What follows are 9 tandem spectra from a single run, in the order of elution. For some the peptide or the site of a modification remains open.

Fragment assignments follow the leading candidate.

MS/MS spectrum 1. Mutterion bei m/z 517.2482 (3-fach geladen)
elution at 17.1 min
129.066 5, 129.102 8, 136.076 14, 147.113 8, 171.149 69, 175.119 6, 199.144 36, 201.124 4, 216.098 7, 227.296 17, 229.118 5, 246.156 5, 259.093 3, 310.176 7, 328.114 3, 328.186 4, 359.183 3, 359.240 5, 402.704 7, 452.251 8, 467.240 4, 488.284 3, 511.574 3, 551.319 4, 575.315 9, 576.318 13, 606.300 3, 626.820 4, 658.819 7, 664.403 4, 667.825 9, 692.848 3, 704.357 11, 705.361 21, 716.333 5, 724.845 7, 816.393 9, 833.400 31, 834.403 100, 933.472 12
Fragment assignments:
ion	m/z
y1-H2O	129.10
Y immonium	136.08
y1	147.11
b2	216.10
y2	310.18
b3-NH3	328.11
y4	452.25
precursor-NH3^3+	511.57
y5	551.32
y11-H2O^2+	658.82
y6	664.40
y11^2+	667.83
y12-CH4SO^2+	692.85
y12-NH3^2+	716.33
y12^2+	724.85
Rank 1: TNEQ(+0.98)M(+15.99)HQLVAAYK
Estimated confidence: 50%
Other possibilities: TNEQM(+15.99)HQ(+0.98)LVAAYK, 45%
Localization is not certain.

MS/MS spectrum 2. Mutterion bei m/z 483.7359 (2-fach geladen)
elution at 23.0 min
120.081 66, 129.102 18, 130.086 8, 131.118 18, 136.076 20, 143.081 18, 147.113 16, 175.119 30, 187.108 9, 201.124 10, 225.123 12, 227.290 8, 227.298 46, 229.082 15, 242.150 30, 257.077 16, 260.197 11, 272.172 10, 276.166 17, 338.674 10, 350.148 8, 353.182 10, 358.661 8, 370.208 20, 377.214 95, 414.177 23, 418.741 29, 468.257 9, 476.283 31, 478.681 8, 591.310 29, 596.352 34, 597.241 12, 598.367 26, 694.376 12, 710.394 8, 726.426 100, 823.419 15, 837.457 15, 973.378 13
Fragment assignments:
ion	m/z
F immonium	120.08
y1	175.12
y2	276.17
y6^2+	353.18
y3	377.21
y4	476.28
y5	591.31
Rank 1: NFNDVTTR
Estimated confidence: 99%
Error: +0.6 ppm
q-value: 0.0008
Order not shown by the fragments: N1-F2

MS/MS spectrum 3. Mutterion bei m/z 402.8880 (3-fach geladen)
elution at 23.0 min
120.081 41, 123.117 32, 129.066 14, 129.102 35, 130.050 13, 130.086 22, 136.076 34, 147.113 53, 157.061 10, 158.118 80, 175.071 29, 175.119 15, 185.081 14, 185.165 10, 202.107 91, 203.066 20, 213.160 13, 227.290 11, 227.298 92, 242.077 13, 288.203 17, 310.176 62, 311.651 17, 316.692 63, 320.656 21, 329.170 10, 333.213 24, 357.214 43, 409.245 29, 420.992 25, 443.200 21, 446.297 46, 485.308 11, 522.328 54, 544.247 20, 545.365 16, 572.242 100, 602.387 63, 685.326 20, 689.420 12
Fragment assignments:
ion	m/z
y1-H2O	129.10
y1-NH3	130.09
Y immonium	136.08
y1	147.11
y2	310.18
y3	409.25
b4	443.20
y4	522.33
a5	544.25
b5	572.24
b6	685.33
Rank 1: GRDNELLVYK
Estimated confidence: 99%
Error: +1.4 ppm
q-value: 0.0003
Order not shown by the fragments: G1-N4

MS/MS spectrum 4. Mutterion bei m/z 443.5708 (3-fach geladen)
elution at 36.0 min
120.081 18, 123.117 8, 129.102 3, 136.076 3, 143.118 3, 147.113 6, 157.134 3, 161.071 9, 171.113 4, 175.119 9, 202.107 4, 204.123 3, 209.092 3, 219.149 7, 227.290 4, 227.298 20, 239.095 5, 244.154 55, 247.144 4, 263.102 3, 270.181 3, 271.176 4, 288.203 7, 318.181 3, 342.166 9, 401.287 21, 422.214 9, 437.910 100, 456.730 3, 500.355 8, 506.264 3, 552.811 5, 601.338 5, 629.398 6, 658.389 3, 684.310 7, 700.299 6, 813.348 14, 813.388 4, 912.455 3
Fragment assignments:
ion	m/z
F immonium	120.08
a2	219.15
b2	247.14
b3	318.18
y8^2+	456.73
y9^2+	506.26
b6	629.40
y6	700.30
y7	813.39
y8	912.46
Rank 1: VFAVVITDGRHD
Estimated confidence: 70%

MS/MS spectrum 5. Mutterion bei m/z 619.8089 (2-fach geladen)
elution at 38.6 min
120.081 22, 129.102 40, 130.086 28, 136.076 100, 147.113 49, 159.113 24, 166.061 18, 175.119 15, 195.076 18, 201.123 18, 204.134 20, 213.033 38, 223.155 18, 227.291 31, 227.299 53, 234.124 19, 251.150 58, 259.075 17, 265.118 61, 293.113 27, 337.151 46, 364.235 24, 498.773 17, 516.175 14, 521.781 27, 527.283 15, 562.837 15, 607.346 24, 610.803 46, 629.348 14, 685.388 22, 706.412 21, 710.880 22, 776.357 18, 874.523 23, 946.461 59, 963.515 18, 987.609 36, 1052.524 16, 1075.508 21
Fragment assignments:
ion	m/z
F immonium	120.08
y1-H2O	129.10
y1-NH3	130.09
y1	147.11
b2-NH3	259.08
b4-NH3	516.18
y5	607.35
precursor-H2O^2+	610.80
y6	706.41
y8	963.52
Rank 1: QM(+15.99)EQVAQ(+0.98)FLK
Estimated confidence: 75%

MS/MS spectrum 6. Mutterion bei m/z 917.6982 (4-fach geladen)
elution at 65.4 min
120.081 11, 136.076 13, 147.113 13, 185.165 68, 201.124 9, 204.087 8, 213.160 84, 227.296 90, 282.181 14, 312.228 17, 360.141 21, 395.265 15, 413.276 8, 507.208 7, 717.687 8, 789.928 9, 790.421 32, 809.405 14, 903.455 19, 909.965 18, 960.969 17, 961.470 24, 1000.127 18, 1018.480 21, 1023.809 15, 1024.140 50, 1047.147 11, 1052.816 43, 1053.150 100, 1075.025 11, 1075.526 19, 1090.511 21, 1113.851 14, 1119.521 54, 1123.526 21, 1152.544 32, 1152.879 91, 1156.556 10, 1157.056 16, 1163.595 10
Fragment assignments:
ion	m/z
Y immonium	136.08
y1	147.11
a2	185.17
internal SL	201.12
b2	213.16
b3	312.23
internal LVSL	413.28
internal N(+0.98)YLD	507.21
y7	809.41
y16^2+	903.46
y17^2+	960.97
y17^2+ isotope	961.47
y27^3+	1000.13
y18^2+	1018.48
y28^3+	1023.81
y28^3+ isotope	1024.14
y29^3+	1052.82
y29^3+ isotope	1053.15
y19^2+	1075.03
y19^2+ isotope	1075.53
y30^3+	1090.51
y31^3+	1119.52
y10	1123.53
y32^3+	1152.54
y32^3+ isotope	1152.88
y20^2+	1156.56
y20^2+ isotope	1157.06
Rank 1: VLVSLSAGGRDEGN(+0.98)YLDDALVRQDAQDLYEAGEK
Estimated confidence: 65%
Other possibilities: VLVSLSAGGR(+0.98)DEGNYLDDALVRQDAQDLYEAGEK, 10%
Localization is not certain.

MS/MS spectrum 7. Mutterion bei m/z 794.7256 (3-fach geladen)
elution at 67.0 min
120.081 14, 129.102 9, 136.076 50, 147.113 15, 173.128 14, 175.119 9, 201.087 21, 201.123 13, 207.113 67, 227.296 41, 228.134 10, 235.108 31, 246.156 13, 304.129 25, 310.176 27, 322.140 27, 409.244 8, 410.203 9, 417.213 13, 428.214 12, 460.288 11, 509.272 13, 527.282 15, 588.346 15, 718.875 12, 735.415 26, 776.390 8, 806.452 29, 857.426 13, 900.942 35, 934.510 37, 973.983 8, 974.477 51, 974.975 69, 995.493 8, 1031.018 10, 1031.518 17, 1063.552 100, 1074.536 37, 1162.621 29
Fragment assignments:
ion	m/z
F immonium	120.08
y1-H2O	129.10
Y immonium	136.08
y1	147.11
internal SL-CO	173.13
internal SL	201.12
a2	207.11
b2	235.11
b3-H2O	304.13
y2	310.18
b3	322.14
y3	409.24
b4-H2O	417.21
y12^2+	718.88
y14^2+	857.43
y15^2+	900.94
y16^2+	974.48
y16^2+ isotope	974.98
y17^2+	1031.02
y17^2+ isotope	1031.52
y18^2+	1074.54
Rank 1: AYSLFSYNTQGRDN(+0.98)ELLVYK
Estimated confidence: 25%
Other possibilities: AYSLFSYNTQ(+0.98)GRDNELLVYK, 10%
Localization is not certain.

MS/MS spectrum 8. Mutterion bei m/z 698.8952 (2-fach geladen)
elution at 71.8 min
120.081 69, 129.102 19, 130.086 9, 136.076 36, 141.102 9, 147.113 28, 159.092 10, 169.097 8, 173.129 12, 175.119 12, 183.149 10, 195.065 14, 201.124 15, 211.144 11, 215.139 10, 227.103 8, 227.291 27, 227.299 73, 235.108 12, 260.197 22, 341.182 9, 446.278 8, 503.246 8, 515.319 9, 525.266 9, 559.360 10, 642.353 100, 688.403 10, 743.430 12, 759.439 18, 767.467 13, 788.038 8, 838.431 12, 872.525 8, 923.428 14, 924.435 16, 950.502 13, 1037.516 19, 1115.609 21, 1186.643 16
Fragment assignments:
ion	m/z
y1-H2O	129.10
y1-NH3	130.09
internal PA-CO	141.10
y1	147.11
W immonium	159.09
internal PA	169.10
a2	183.15
b2	211.14
y2	260.20
y3	446.28
b5	525.27
y4	559.36
y11^2+	642.35
y5	688.40
y6	759.44
b8	838.43
y7	872.53
y9	1115.61
y10	1186.64
Rank 1: IPAN(+0.98)QLAELWLK
Estimated confidence: 70%
Other possibilities: IPANQ(+0.98)LAELWLK, 30%
Localization is not certain.

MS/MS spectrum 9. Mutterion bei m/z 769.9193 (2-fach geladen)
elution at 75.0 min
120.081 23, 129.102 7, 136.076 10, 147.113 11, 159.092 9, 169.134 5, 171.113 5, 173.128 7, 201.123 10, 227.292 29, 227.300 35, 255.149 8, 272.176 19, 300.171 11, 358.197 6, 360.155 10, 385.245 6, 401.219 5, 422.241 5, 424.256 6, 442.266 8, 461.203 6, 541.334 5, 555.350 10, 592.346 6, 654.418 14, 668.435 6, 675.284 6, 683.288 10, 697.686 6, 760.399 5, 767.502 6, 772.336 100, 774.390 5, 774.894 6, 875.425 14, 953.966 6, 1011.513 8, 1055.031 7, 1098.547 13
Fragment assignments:
ion	m/z
b2	171.11
internal IISA	385.25
b5-H2O	424.26
b5	442.27
b6	555.35
b7	668.44
y6	675.28
internal PPETEE	683.29
b8	767.50
y7	772.34
Rank 1: GIISALLVPPETEEA
Estimated confidence: 90%
Error: +0.1 ppm
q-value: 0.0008
Order not shown by the fragments: G1-I2, I3-A5, P10-A15

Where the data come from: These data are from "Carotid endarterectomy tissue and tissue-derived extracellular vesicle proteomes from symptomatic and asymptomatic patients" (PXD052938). The material is from Homo sapiens. Tissue was pulverised and extracted in RIPA buffer. EVs were isolated by collagenase digestion, size exclusion chromatography and density gradient ultracentrifugation. Digestion used the PreOmics iST kit (Lys-C/trypsin). Label-free LC-MS/MS was run on an Orbitrap Exploris 480. enzyme=trypsin. Instrument = Orbitrap Exploris 480; fragmentation = HCD.